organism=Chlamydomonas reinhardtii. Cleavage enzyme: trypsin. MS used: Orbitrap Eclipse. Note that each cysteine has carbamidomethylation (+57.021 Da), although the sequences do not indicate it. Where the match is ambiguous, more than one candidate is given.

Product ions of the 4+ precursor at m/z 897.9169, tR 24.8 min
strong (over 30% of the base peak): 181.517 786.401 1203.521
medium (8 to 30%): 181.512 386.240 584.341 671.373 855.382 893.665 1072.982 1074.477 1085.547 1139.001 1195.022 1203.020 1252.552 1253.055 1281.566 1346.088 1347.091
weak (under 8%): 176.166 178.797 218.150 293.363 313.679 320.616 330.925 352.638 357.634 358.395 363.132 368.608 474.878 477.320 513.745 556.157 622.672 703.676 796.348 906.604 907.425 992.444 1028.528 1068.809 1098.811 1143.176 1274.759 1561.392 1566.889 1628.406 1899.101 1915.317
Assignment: KKALAEEETYEDDFAADGYEEVGELDSPTPAAK (prob. 90%)
Modified residues: none
Formula: C156H234N36O61
Calculated monoisotopic mass: 3587.6315 Da
Error: +1.9 ppm
Explained intensity: 39%
Bonds covered: 9 of 32
Protein match: Uncharacterized protein (CHLRE_09g389150v5, A0A2K3DDM6)
Location: 547-579
Assigned peaks: 218.150 -> y2, 386.240 -> y4, 584.341 -> y6, 671.373 -> y7, 786.401 -> y8, 1028.528 -> y10, 1085.547 -> y11, 992.444 -> b18++, 1203.020 -> b21++, 1252.552 -> b22++, 893.665 -> precursor-NH3++++, 1203.521 -> b21++ 13C, 1253.055 -> b22++ 13C